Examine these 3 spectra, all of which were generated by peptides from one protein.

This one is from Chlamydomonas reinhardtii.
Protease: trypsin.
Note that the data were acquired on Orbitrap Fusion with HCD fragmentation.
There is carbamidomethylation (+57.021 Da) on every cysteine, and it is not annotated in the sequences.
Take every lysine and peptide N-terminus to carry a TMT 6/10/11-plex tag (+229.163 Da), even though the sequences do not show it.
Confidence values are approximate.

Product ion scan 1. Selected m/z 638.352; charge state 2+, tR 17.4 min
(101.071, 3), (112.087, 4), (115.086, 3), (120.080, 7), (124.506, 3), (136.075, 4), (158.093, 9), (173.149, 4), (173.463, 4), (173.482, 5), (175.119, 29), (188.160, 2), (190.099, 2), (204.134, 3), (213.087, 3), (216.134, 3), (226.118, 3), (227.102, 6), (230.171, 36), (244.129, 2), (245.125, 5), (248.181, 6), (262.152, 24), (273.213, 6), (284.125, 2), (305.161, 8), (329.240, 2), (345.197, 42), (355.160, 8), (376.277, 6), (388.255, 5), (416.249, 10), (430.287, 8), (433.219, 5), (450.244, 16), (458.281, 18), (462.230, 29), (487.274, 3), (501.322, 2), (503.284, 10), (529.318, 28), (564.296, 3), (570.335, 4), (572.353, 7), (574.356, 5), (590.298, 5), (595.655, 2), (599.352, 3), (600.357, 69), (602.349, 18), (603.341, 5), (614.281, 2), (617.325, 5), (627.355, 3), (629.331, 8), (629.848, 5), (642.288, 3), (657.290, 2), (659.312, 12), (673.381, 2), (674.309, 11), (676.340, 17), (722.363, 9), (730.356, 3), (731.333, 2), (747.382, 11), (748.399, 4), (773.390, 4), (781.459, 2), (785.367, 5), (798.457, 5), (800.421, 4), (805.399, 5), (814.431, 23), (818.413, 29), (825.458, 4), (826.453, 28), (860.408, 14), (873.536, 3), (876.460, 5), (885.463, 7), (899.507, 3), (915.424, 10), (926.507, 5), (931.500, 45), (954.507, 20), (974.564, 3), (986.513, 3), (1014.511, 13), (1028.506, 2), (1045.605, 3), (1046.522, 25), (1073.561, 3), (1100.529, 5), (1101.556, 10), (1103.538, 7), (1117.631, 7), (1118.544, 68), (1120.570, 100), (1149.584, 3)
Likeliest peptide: DIAAPEQFR (99%)
Fragment annotation: 101.071 = immonium Q, 112.087 = immonium R-NH3, 120.080 = immonium F, 158.093 = y1-NH3, 175.119 = y1, 227.102 = internal PE, 230.171 = intact tag, 305.161 = y2-NH3, 345.197 = b1, 355.160 = internal PEQ, 430.287 = a2, 433.219 = y3-NH3, 450.244 = y3, 458.281 = b2, 501.322 = a3, 529.318 = b3, 600.357 = b4, 659.312 = y5-NH3, 676.340 = y5, 730.356 = y6-NH3, 747.382 = y6, 798.457 = a6, 818.413 = y7, 826.453 = b6, 931.500 = y8, 954.507 = b7

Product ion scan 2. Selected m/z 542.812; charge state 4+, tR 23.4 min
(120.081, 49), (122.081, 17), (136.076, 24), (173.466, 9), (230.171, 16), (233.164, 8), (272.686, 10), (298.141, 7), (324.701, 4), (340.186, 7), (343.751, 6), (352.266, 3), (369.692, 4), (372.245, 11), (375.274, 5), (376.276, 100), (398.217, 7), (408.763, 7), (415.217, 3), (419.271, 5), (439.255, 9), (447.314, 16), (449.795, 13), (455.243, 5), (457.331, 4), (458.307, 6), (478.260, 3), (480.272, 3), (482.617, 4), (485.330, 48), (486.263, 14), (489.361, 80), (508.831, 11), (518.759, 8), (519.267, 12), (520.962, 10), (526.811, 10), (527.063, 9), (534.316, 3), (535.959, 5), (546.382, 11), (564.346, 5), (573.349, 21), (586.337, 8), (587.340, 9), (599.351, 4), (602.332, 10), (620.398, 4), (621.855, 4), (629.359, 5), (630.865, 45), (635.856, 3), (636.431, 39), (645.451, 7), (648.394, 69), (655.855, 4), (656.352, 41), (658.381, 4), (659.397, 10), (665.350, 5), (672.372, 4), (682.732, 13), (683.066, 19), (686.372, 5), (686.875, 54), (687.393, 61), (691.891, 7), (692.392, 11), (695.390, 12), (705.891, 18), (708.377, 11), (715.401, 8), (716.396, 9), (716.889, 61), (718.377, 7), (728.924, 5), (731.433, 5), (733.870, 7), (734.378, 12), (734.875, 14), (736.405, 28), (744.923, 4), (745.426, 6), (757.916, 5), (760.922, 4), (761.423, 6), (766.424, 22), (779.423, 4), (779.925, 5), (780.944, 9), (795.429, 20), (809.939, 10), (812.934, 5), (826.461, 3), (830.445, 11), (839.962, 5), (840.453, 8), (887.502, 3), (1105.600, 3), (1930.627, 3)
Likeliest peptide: AALYM[Oxidation]LDEKDPAK (99%)
Fragment annotation: 136.076 = immonium Y, 230.171 = intact tag, 272.686 = y3^2, 372.245 = b2, 376.276 = y1, 447.314 = y2, 457.331 = a3, 485.330 = b3, 508.831 = y5^2, 526.811 = precursor-CH4SO^4, 527.063 = precursor-CH4SO^4 isotope, 564.346 = y6-H2O^2, 573.349 = y6^2, 602.332 = internal DEK, 620.398 = a4, 621.855 = y7-H2O^2, 630.865 = y7^2, 648.394 = b4, 659.397 = y4, 728.924 = y9-CH4SO^2, 731.433 = b5-CH4SO, 760.922 = y9^2, 761.423 = y9^2 isotope, 795.429 = b5, 812.934 = b10^2

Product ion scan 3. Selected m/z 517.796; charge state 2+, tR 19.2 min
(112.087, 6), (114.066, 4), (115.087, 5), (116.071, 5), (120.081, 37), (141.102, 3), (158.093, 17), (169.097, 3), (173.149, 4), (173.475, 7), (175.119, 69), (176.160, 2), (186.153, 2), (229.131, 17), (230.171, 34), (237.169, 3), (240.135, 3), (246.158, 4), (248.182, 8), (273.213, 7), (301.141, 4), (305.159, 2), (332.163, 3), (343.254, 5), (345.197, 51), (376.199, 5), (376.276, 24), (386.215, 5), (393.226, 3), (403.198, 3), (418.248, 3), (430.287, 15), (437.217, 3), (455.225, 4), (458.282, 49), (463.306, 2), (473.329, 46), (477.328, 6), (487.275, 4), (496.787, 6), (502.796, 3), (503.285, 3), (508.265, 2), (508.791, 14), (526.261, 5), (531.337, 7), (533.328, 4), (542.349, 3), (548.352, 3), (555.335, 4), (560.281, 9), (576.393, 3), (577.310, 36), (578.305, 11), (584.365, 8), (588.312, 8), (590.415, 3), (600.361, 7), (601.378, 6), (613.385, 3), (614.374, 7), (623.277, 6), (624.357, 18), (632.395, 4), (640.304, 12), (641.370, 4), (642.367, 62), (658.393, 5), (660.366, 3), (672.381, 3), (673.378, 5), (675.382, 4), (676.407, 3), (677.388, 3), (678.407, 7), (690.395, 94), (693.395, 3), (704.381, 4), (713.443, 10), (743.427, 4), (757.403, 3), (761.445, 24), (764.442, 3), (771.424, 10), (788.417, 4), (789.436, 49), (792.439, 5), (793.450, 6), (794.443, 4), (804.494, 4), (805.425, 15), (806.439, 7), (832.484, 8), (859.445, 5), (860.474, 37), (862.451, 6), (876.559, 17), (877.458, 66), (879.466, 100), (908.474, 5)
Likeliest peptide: DLPSFAR (99%)
Fragment annotation: 112.087 = immonium R-NH3, 120.081 = immonium F, 158.093 = y1-NH3, 175.119 = y1, 229.131 = y2-NH3, 230.171 = intact tag, 246.158 = y2, 332.163 = internal PSF, 345.197 = b1, 376.199 = y3-NH3, 393.226 = y3, 403.198 = internal PSFA, 430.287 = a2, 458.282 = b2, 508.791 = precursor-H2O^2, 555.335 = b3, 560.281 = y5-NH3, 577.310 = y5, 614.374 = a4, 624.357 = b4-H2O, 642.367 = b4, 672.381 = y6-H2O, 690.395 = y6, 761.445 = a5, 771.424 = b5-H2O, 789.436 = b5, 832.484 = a6, 860.474 = b6

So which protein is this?
Calpain catalytic domain-containing protein (CHLRE_17g728300v5, A0A2K3CQR8).

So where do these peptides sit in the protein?
DLPSFAR (50-56), AALYMLDEKDPAK (250-262), DIAAPEQFR (453-461).

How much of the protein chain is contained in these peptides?
They cover 29 of 951 residues (3%).